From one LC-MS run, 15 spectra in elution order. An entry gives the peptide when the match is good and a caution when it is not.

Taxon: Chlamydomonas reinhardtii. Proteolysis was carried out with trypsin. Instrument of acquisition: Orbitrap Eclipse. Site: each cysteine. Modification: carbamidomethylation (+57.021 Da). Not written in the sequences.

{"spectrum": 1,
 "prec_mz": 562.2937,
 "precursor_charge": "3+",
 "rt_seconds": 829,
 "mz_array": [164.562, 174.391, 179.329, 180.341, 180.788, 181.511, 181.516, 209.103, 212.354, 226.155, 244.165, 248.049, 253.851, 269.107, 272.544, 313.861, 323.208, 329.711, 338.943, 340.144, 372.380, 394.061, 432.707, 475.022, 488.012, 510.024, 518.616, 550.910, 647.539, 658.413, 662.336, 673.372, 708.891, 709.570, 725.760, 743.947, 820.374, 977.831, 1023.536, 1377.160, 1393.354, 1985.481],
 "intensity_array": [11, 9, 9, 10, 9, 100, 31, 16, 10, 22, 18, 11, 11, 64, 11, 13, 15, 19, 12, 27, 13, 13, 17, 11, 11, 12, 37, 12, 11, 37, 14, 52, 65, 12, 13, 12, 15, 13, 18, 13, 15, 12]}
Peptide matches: {"MHAPPKSDYPIITSK": "fairly confident"}
Bonds covered: 6 of 14 | Protein: NAD(P)H dehydrogenase (quinone) (CHLRE_10g456050v5, Q19VH4) | Protein's organism: Chlamydomonas reinhardtii
Fragment ions: 708.891 (y13++) | 269.107 (b2+) | 673.372 (y12++) | 658.413 (y6+) | 518.616 (y14+++) | 340.144 (b3+) | 329.711 (y6++) | 1023.536 (y9+) | 432.707 (b8++) | 323.208 (internal PPK)

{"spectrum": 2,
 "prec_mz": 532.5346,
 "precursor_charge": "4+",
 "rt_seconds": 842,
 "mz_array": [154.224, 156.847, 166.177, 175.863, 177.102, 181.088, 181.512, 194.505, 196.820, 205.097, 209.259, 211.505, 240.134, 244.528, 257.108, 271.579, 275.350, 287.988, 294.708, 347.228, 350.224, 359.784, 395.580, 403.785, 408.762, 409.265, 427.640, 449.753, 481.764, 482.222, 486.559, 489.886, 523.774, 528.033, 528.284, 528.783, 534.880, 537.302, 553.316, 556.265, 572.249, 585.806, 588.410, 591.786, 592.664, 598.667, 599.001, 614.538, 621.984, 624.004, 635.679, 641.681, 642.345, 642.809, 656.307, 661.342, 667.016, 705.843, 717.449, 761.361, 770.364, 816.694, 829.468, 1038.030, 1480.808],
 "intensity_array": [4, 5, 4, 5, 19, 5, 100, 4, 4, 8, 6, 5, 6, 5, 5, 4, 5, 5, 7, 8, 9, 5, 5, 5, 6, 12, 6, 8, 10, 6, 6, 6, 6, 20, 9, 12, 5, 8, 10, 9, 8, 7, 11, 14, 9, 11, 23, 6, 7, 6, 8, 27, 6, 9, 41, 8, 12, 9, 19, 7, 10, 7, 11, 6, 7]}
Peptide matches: {"GFEHTGRPAASAEVEKLTVK": "fairly confident"}
Bonds covered: 9 of 19 | Protein: Flagellar associated protein (CHLRE_03g199500v5, A0A2K3DZI2) | Protein's organism: Chlamydomonas reinhardtii
Fragment ions: 656.307 (b13++) | 641.681 (y18+++) | 599.001 (y17+++ isotope) | 528.033 (parent-H2O++++) | 177.102 (a2+) | 717.449 (y6+) | 591.786 (b12++) | 588.410 (y5+) | 598.667 (y17+++) | 770.364 (b15++) | 528.284 (parent-NH3++++) | 350.224 (y6-H2O++) | 556.265 (b11++) | 705.843 (b14++) | 205.097 (b2+) | 347.228 (y3+) | 572.249 (b5+) | 761.361 (b15-H2O++) | 294.708 (y5++) | 240.134 (internal PAA) | 408.762 (y7++)

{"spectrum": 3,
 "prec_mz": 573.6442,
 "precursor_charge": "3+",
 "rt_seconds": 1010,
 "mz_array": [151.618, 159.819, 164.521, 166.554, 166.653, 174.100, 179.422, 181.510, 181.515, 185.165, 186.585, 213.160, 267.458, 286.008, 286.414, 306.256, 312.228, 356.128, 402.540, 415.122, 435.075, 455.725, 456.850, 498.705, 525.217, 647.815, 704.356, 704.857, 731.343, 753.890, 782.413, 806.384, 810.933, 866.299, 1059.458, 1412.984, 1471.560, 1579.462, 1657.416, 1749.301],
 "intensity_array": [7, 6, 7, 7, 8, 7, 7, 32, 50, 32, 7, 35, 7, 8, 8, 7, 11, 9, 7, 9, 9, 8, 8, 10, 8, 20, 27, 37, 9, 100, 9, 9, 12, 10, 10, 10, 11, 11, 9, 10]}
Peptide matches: {"VLVLGNSREPYLCAK": "tentative"}
Fragment ions: 753.890 (y13++) | 704.857 (y12++ isotope) | 213.160 (b2+) | 185.165 (a2+) | 704.356 (y12++) | 647.815 (y11++) | 312.228 (b3+)

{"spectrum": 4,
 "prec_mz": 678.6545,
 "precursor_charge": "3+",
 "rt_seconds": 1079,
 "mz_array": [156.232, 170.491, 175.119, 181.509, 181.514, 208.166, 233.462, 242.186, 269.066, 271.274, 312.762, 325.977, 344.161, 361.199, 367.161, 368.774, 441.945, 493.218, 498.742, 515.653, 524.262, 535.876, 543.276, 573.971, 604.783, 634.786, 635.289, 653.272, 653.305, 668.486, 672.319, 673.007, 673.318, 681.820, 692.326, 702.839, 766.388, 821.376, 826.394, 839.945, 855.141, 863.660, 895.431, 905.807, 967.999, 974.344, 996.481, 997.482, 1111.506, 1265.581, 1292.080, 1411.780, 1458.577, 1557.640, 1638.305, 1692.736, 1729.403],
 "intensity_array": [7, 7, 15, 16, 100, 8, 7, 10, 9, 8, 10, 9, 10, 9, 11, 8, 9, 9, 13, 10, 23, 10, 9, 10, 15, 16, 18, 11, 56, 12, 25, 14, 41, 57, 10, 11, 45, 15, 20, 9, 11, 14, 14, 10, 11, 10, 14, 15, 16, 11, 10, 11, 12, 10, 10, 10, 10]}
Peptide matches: {"IKDGEEPGPDTELEYWR": "confident"}
Bonds covered: 13 of 16 | Protein: AAA+ ATPase domain-containing protein (CHLRE_11g476050v5, A0A2K3D8D3) | Protein's organism: Chlamydomonas reinhardtii
Fragment ions: 681.820 (y11++) | 653.305 (y4+) | 766.388 (y5+) | 672.319 (b6+) | 524.262 (y3+) | 826.394 (b8+) | 635.289 (y4-H2O+) | 634.786 (b12++) | 1111.506 (y8+) | 997.482 (y7+ isotope) | 175.119 (y1+) | 604.783 (y9++) | 996.481 (y7+) | 895.431 (y6+) | 498.742 (y7++) | 367.161 (internal PGPD) | 1265.581 (y10+) | 242.186 (b2+) | 543.276 (b5+) | 361.199 (y2+)

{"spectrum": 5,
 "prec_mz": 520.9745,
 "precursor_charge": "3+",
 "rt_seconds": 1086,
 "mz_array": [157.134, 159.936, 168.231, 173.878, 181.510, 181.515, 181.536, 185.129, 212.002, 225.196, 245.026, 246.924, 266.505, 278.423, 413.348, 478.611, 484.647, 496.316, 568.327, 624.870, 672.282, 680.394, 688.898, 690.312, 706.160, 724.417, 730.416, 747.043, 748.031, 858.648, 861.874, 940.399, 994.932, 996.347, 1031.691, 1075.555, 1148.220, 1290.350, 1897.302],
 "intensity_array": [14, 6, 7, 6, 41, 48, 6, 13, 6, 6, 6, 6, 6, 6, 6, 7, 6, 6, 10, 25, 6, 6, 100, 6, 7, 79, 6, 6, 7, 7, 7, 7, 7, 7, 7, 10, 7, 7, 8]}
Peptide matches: {"IAQLRQDYSLLIK": "fairly confident"}
Bonds covered: 5 of 12 | Protein: Uncharacterized protein (CHLRE_12g531800v5, A8IVW2) | Protein's organism: Chlamydomonas reinhardtii
Fragment ions: 688.898 (y11++) | 724.417 (y12++) | 624.870 (y10++) | 157.134 (a2+) | 185.129 (b2+) | 568.327 (y9++) | 1075.555 (b9+)

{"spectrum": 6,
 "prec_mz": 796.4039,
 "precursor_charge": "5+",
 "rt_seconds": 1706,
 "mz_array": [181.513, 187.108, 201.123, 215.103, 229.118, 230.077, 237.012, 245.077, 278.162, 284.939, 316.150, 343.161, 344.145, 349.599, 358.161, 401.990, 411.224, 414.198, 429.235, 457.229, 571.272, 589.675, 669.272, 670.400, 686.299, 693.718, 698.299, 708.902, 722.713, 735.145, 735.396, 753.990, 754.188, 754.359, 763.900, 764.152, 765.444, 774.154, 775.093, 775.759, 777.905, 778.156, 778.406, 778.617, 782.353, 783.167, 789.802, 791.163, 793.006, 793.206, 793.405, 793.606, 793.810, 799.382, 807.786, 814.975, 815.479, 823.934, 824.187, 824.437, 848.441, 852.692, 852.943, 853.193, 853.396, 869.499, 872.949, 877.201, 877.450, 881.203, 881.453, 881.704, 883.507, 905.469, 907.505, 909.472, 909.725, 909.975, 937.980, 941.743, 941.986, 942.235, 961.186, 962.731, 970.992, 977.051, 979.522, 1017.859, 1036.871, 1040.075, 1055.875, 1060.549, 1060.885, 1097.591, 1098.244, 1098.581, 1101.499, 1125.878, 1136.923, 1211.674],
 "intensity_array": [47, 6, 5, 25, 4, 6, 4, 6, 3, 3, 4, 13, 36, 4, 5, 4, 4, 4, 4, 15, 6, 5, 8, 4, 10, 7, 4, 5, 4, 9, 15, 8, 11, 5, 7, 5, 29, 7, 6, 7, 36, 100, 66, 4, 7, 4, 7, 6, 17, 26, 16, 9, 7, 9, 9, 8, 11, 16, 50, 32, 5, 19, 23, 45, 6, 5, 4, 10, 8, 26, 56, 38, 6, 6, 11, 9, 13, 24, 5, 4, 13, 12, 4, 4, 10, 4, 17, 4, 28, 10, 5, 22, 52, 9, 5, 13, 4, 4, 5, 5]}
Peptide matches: {"VDELNDLAGDGCGQIVKDGAGQHVLATRDPVNLVIYR": "fairly confident"}
Bonds covered: 16 of 36 | Protein: UBX domain-containing protein (CHLRE_06g293900v5, A0A2K3DQG3) | Protein's organism: Chlamydomonas reinhardtii
Fragment ions: 1060.885 (y30+++ isotope) | 344.145 (b3+) | 765.444 (y13++) | 1036.871 (y29+++) | 793.206 (parent-NH3^5 isotope) | 215.103 (b2+) | 1060.549 (y30+++) | 793.006 (parent-NH3^5) | 979.522 (y27+++) | 793.405 (parent-NH3^5 2nd isotope) | 457.229 (b4+) | 343.161 (internal LND) | 1098.581 (y31+++ isotope) | 815.479 (y14++ isotope) | 1040.075 (y19++) | 686.299 (b6+) | 799.382 (b7+) | 1097.591 (y20++) | 793.606 (parent-NH3^5 3rd isotope) | 807.786 (y22+++) | 669.272 (b6-NH3+) | 814.975 (y14++) | 782.353 (b7-NH3+) | 693.718 (y19+++) | 853.396 (b8-NH3+) | 571.272 (b5+) | 883.507 (y15++) | 187.108 (a2+) | 230.077 (internal GDG) | 358.161 (internal DEL) | 708.902 (y12++) | 1098.244 (y31+++) | 1017.859 (y28+++) | 429.235 (a4+) | 316.150 (a3+) | 414.198 (internal NDLA)

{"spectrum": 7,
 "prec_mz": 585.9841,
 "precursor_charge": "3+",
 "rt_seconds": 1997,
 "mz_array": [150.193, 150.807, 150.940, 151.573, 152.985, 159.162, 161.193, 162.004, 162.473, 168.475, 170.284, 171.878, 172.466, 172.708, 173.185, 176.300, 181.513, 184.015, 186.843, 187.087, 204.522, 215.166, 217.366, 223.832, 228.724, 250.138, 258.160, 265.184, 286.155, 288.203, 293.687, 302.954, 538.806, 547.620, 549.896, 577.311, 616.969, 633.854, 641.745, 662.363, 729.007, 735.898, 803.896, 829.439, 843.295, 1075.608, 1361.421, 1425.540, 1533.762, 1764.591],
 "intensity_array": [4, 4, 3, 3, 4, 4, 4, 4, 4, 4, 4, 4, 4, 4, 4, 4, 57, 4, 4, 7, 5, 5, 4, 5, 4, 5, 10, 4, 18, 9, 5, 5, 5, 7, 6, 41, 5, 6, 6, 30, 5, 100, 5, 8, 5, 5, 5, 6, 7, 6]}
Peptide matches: {"VWFGLPAMPSRPELR": "fairly confident"}
Bonds covered: 5 of 14 | Protein: Flagellar associated protein (CHLRE_14g614850v5, A0A2K3CXH6) | Protein's organism: Chlamydomonas reinhardtii
Fragment ions: 735.898 (y13++) | 577.311 (y10++) | 662.363 (y12++) | 286.155 (b2+) | 258.160 (a2+) | 288.203 (y2+) | 633.854 (y11++)

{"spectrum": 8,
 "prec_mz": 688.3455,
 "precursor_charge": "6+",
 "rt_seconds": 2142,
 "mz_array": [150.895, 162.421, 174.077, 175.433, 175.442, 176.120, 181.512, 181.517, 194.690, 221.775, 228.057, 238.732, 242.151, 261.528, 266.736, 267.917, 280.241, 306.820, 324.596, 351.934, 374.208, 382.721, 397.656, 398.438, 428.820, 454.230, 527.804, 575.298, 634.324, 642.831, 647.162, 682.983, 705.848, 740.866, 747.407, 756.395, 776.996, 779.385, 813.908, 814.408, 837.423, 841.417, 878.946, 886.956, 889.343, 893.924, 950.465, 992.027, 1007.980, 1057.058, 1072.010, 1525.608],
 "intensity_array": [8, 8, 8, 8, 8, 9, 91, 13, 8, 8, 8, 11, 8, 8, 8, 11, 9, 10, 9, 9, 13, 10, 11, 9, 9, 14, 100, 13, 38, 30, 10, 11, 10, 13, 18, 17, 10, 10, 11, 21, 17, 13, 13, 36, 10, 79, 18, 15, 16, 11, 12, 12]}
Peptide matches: {"KMTTTALQAMANAKPDVPLQDICDNLDDPRDVEIVAR": "fairly confident"}
Bonds covered: 12 of 36 | Protein: TmcB/TmcC TPR repeats domain-containing protein (CHLRE_01g004124v5, A0A2K3E4X8) | Protein's organism: Chlamydomonas reinhardtii
Fragment ions: 527.804 (y9++) | 893.924 (y15++) | 634.324 (b6+) | 886.956 (b17++) | 642.831 (y11++) | 814.408 (y14++ isotope) | 747.407 (b7+) | 950.465 (y16++) | 837.423 (b16++) | 756.395 (y13++) | 1007.980 (y17++) | 992.027 (b19++) | 454.230 (internal PLQD) | 374.208 (b7++) | 1072.010 (y18++) | 813.908 (y14++) | 242.151 (internal LQ)

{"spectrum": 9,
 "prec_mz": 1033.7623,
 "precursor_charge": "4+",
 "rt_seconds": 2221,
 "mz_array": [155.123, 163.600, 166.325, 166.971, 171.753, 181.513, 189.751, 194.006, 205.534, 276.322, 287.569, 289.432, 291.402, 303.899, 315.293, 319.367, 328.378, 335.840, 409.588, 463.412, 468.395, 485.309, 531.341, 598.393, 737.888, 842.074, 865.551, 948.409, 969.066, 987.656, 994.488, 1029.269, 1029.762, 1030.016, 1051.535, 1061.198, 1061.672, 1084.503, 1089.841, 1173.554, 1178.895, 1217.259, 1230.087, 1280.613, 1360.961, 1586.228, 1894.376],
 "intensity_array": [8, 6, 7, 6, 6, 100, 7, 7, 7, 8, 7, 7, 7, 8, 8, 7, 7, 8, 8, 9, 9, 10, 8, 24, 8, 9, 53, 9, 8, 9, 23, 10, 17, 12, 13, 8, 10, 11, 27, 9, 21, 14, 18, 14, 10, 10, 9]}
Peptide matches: {"AKSVVLPAVPVSM[+15.9949]NYTNEDIPFSHPSATPLTSCYGLPR": "tentative"}
Fragment ions: 865.551 (b9+) | 1089.841 (y29+++) | 598.393 (b6+) | 994.488 (y18++) | 1178.895 (y32+++) | 1230.087 (y22++) | 1280.613 (y23++) | 1029.269 (parent-H2O++++) | 485.309 (b5+) | 1061.672 (b11+) | 531.341 (b11++)

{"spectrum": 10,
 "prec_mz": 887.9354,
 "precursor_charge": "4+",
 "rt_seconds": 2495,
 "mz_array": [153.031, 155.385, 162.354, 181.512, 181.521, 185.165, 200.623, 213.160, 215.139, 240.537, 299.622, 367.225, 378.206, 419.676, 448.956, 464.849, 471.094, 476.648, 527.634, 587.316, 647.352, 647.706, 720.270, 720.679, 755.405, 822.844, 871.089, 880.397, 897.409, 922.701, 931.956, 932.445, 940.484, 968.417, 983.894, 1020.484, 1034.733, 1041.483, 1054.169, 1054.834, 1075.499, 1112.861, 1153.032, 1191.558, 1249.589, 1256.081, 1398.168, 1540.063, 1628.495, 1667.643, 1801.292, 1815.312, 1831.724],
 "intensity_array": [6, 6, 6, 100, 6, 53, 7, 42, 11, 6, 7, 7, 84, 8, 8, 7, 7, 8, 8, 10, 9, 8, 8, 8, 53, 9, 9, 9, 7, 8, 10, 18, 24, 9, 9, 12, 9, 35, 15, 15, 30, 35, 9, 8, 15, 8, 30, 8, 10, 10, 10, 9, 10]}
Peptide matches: {"LVITPLTDRCYMTLMSAMHM[+15.9949]NLGGAPAGPAGTGK": "doubtful", "LVITPLTDRCYM[+15.9949]TLMSAMHMNLGGAPAGPAGTGK": "doubtful", "LVITPLTDRCYMTLM[+15.9949]SAMHMNLGGAPAGPAGTGK": "doubtful", "LVITPLTDRCYMTLMSAM[+15.9949]HMNLGGAPAGPAGTGK": "doubtful"}
These differ only in where the modification sits.
Fragment ions for the leading candidate: 378.206 (y9++) | 185.165 (a2+) | 755.405 (y9+) | 213.160 (b2+) | 1112.861 (y32+++) | 1041.483 (y30+++) | 940.484 (y12+) | 587.316 (y7+) | 1191.558 (b20++)

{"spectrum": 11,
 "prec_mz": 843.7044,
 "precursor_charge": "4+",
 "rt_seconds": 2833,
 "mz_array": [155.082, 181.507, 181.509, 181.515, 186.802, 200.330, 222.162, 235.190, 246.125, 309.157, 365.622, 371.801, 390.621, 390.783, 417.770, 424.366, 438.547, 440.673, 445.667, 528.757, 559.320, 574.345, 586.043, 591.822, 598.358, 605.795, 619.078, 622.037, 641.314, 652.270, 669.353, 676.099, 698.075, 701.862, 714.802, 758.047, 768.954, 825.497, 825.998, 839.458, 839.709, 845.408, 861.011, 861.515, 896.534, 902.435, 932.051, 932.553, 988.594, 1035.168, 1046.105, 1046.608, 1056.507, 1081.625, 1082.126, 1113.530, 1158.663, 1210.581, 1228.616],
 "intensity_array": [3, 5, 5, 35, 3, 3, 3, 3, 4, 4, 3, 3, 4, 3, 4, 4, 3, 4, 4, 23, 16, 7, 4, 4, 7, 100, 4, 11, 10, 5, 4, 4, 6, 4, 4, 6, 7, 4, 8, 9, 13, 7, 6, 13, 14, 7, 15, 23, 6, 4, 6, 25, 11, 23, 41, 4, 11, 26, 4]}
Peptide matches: {"KTALELLGKSPEGLVLAAALDAPGPGGGGGDPSLSR": "fairly confident"}
Bonds covered: 13 of 35 | Protein: Cilia- and flagella-associated protein 43 (CHLRE_08g374700v5, A0A2K3DHL8) | Protein's organism: Chlamydomonas reinhardtii
Fragment ions: 605.795 (y14++) | 1082.126 (b22++ isotope) | 1210.581 (y14+) | 528.757 (y12++) | 932.553 (b19++ isotope) | 1081.625 (b22++) | 559.320 (y5+) | 932.051 (b19++) | 896.534 (b18++) | 839.709 (parent-NH3++++ isotope) | 1056.507 (y12+) | 1158.663 (b24++) | 641.314 (y15++) | 839.458 (parent-NH3++++) | 825.998 (b16++ isotope) | 574.345 (b17+++) | 845.408 (y9+) | 768.954 (b15++) | 902.435 (y10+) | 1046.105 (b21++) | 988.594 (b20++) | 861.011 (b17++) | 1113.530 (y13+) | 825.497 (b16++) | 309.157 (internal PGPG) | 155.082 (internal PG)

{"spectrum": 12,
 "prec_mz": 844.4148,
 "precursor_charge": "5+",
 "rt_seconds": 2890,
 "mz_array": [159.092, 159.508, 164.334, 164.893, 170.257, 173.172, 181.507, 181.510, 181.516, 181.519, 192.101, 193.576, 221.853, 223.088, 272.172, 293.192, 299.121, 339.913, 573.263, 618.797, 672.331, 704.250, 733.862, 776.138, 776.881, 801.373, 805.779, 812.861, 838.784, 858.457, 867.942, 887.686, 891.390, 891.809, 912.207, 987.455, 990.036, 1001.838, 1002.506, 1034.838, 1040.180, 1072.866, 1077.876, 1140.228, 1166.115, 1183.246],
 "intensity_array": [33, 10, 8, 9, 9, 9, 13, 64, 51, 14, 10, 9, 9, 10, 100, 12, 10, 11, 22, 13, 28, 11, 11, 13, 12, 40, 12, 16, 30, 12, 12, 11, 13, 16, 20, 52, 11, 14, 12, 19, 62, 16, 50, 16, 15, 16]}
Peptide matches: {"KAEEPPIVVALDAHEALNREFLAGTNGCDIWEVDADPR": "tentative"}
Fragment ions: 272.172 (y2+) | 1040.180 (b29+++) | 987.455 (y8+) | 1077.876 (b30+++) | 801.373 (y7+) | 159.092 (W immonium) | 838.784 (b23+++) | 672.331 (y6+) | 573.263 (y5+) | 1001.838 (b28+++)

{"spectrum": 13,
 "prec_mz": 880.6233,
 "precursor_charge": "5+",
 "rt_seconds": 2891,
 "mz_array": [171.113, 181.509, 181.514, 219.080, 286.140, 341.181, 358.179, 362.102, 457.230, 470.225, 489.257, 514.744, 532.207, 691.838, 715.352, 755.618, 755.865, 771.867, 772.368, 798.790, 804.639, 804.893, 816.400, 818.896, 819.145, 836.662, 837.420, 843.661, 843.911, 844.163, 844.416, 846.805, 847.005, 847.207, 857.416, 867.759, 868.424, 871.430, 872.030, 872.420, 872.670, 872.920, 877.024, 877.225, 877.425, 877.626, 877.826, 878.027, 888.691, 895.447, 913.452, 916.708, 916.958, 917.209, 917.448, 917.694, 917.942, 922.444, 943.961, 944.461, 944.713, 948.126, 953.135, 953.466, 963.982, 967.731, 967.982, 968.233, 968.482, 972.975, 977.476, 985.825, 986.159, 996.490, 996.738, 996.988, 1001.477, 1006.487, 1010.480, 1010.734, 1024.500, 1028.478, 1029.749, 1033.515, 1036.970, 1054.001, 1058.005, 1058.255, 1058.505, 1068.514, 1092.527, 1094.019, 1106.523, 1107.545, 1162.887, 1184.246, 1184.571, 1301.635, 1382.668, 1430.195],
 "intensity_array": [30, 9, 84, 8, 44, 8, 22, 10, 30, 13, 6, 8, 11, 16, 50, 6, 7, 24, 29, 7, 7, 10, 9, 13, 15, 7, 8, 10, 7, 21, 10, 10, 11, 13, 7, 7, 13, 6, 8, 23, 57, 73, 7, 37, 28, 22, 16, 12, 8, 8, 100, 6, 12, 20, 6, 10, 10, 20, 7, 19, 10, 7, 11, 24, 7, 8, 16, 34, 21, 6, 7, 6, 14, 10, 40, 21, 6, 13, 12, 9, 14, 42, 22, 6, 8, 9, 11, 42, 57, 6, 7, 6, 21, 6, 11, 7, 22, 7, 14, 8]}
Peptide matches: {"GLDMDGFLEDIKHAPAGSVFLLHACAHNPTGVDPTPEQWR": "fairly confident"}
Bonds covered: 15 of 39 | Protein: Aspartate aminotransferase (CHLRE_06g257950v5, A0A2K3DMH6) | Protein's organism: Chlamydomonas reinhardtii
Fragment ions: 913.452 (y7+) | 715.352 (y5+) | 286.140 (b3+) | 1028.478 (y8+) | 877.225 (parent-NH3^5) | 457.230 (y7++) | 171.113 (b2+) | 772.368 (b14++ isotope) | 877.425 (parent-NH3^5 isotope) | 771.867 (b14++) | 953.466 (y26+++ isotope) | 358.179 (y5++) | 877.626 (parent-NH3^5 2nd isotope) | 1184.571 (y10+) | 691.838 (y12++) | 877.826 (parent-NH3^5 3rd isotope) | 1382.668 (y12+) | 470.225 (internal PTGVD) | 1006.487 (b28+++) | 953.135 (y26+++) | 1162.887 (b33+++) | 532.207 (b5+) | 362.102 (internal DMD) | 816.400 (y6+) | 895.447 (y7-H2O+) | 514.744 (y8++) | 1036.970 (y18++) | 1184.246 (y32+++) | 977.476 (b19++) | 877.024 (parent-H2O^5) | 489.257 (y3+) | 1107.545 (b21++)

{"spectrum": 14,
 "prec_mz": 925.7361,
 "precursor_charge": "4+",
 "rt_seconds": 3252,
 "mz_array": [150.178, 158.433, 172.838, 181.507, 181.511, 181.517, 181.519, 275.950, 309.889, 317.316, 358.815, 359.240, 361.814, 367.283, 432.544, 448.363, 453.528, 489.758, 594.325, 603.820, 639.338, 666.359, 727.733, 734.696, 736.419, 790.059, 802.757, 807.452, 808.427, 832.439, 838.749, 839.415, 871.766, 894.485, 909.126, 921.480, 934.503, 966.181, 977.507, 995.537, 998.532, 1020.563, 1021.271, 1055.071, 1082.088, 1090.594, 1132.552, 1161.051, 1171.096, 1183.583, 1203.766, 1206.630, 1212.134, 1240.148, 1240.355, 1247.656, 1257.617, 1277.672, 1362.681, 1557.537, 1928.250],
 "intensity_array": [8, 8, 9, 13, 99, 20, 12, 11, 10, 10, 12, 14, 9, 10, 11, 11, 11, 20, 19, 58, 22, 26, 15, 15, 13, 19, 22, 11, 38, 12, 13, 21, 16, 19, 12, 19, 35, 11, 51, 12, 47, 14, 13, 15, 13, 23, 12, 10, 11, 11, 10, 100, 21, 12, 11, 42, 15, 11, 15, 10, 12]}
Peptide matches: {"WLGLNSHVLW[+15.9949]AHPAAVVQLANEAPNTSAFMVALR": "fairly confident"}
Bonds covered: 12 of 33 | Protein: Nephrocystin 3-like N-terminal domain-containing protein (CHLRE_12g512750v5, A0A2K3D2H6) | Protein's organism: Chlamydomonas reinhardtii
Fragment ions: 1206.630 (y11+) | 603.820 (y11++) | 998.532 (b18++) | 1247.656 (b23++) | 808.427 (b22+++) | 934.503 (b17++) | 1090.594 (b20++) | 639.338 (y12++) | 1212.134 (b22++) | 489.758 (y9-NH3++) | 894.485 (y8+) | 921.480 (parent-NH3++++) | 1055.071 (b19++) | 1020.563 (b9+) | 359.240 (y3+) | 1082.088 (b20-NH3++) | 736.419 (y6+) | 995.537 (y9+) | 1277.672 (y12+) | 807.452 (y7+)

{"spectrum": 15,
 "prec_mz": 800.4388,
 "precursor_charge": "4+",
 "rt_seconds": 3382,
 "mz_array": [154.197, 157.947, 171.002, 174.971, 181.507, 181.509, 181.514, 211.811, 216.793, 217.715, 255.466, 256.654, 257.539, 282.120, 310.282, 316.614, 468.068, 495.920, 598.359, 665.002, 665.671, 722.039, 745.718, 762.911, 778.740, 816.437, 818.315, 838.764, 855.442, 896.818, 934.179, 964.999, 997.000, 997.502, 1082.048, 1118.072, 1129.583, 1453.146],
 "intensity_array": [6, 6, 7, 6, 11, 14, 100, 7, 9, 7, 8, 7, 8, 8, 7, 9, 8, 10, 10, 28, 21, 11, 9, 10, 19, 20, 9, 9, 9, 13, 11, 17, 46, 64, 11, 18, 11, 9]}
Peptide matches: {"LGDLLLQLVAGLPADADVRPHM[+15.9949]AAISEQLR": "tentative"}
Fragment ions: 997.502 (y18++ isotope) | 997.000 (y18++) | 665.002 (y18+++) | 964.999 (y18-CH4SO++) | 1082.048 (y20++) | 934.179 (y26+++) | 855.442 (y15++)